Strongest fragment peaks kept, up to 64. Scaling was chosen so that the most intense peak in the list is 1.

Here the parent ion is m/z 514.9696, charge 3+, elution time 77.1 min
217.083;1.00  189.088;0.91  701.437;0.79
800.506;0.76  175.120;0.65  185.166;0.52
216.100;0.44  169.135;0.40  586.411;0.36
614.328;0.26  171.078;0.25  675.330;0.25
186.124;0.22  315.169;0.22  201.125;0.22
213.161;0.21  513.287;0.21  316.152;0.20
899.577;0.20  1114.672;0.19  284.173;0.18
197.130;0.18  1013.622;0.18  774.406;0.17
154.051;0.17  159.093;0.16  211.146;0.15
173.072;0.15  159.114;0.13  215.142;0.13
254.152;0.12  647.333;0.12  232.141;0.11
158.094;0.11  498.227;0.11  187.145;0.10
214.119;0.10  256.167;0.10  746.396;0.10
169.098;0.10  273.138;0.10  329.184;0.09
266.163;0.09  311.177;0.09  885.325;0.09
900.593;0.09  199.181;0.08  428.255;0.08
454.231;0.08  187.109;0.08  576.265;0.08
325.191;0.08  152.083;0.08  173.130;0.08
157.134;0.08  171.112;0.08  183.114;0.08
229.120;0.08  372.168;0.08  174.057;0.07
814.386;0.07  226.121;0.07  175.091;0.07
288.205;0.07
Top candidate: SEVITNVVNK[Carboxymethyl]LIR (prob. 0.70)
Observed mass: 1541.887 Da
Annotated peaks: y1-17 158.094, y1 175.120, a2 189.088, b2 217.083, y2 288.205, int TNV 315.169, b3 316.152, int ITN 329.184, int VITN 428.255, y5 701.437, y6 800.506, y7 899.577, y8 1013.622, y9 1114.672

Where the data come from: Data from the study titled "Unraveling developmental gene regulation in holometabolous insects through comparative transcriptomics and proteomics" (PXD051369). Origin (species): Bombyx mori. Recorded for this sample: material: whole animal; time: egg, freshly laid (white); stage: egg. Proteolytic enzyme: trypsin. Instrument and fragmentation method: Orbitrap Exploris 480, HCD.